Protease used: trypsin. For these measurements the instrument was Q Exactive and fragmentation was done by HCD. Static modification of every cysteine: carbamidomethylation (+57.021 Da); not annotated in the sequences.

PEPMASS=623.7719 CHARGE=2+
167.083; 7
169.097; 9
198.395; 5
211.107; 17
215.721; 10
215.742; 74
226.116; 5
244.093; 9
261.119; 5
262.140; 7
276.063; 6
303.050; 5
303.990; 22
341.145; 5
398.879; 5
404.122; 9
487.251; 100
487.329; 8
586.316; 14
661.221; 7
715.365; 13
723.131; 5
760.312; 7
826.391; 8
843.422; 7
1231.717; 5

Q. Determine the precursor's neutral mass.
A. That works out to 1245.529 Da: (m/z − 1.00728) × 2.

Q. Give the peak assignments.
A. y2+ +DK (262.140), y4+ +PQ (487.251), y5+ +V (586.316), y6+ +E (715.365), y7+ +Q (843.422), b3+ +GAD (244.093), b4+ +C (404.122), b6+ +QE (661.221), y7-NH3+ (826.391), internal-PQ (226.116), internal-DC (276.063), internal-PQD (341.145)

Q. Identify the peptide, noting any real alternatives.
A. GADCQEVPQDK
Chance of being right: 99%

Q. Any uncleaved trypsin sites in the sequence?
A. None were missed.